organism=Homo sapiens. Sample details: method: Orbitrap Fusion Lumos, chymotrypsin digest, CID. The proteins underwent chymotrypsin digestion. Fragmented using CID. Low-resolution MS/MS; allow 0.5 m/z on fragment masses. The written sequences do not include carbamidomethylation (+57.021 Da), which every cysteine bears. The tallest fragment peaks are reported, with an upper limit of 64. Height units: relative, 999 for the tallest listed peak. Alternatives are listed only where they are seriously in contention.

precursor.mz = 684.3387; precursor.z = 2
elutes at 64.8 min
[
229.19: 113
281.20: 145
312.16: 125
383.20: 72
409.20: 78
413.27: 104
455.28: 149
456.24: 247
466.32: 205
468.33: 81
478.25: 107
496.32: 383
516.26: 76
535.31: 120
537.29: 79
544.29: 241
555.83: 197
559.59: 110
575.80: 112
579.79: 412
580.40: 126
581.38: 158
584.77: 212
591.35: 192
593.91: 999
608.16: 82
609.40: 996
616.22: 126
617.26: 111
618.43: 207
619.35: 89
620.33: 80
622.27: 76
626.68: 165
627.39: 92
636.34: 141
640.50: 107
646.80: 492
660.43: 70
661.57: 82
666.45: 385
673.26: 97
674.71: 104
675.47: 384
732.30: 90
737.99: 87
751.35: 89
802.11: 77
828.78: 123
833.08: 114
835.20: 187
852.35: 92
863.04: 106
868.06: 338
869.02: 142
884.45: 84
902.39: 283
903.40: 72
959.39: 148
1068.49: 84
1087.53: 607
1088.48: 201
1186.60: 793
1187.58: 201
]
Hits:
- ADLDTTDGLGKVY (very high, 99%)
Mods: none
Elemental formula: C59H94N14O23
Calculated monoisotopic mass: 1366.6616 Da
Precursor error: +0.9 ppm
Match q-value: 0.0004
From protein: Nidogen-1 (NID1, P14543)
Observed mass: 1366.663 Da
Assigned peaks: b12 2+ at 593.91, b12 at 1186.60, b11 at 1087.53, prec-H2O 2+ at 675.47, b9 at 902.39, b11 2+ at 544.29, y4 at 466.32, b12 isotope at 1187.58, b11 isotope at 1088.48, y11 2+ at 591.35, b10 at 959.39, y2 at 281.20, y6 at 636.34, y8 at 852.35, b7 at 732.30, y7 at 751.35, b9-H2O at 884.45, y10 at 1068.49, y3 at 409.20, b5 at 516.26, b9 isotope at 903.40